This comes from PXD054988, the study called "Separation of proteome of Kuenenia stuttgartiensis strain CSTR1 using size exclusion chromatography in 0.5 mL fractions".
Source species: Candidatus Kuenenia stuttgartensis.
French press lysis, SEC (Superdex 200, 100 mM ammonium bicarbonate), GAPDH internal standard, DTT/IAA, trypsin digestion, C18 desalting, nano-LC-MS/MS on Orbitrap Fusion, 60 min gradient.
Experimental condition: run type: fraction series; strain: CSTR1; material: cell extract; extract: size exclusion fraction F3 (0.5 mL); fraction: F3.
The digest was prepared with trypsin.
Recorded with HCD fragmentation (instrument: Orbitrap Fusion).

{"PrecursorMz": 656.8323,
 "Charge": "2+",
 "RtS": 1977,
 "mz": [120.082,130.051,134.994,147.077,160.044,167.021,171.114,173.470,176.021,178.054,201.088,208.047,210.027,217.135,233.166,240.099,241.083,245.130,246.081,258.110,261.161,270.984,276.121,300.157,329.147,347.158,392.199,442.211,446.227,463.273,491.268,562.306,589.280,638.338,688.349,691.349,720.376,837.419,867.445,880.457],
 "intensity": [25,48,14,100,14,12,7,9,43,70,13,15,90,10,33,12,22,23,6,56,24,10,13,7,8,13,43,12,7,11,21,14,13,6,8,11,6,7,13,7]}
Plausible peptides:
#1 FLSQPFFVAEQ (prob. 99%)
Modified residues: none; Molecular formula: C64H89N13O17; Matched intensity: 57%; Cleavages seen: 7 of 10; Source protein: ATP synthase subunit beta (atpD, Q1Q3H0); Residues: 409-419; Species: Kuenenia stuttgartiensis; Measured neutral mass: 1311.650 Da
Identified fragments: 147.08 (y1+); 276.12 (y2+); 347.16 (y3+); 446.23 (y4+); 837.42 (y7+); 261.16 (b2+); 720.38 (b6+); 867.45 (b7+); 130.05 (y1-NH3+); 258.11 (y2-H2O+); 329.15 (y3-H2O+); 233.17 (a2+); 171.11 (int. VA); 201.09 (int. AE); 217.14 (int. PF-CO); 245.13 (int. PF); 300.16 (int. VAE); 392.20 (int. PFF); 491.27 (int. PFFV); 562.31 (int. PFFVA); 691.35 (int. PFFVAE); 120.08 (immonium F)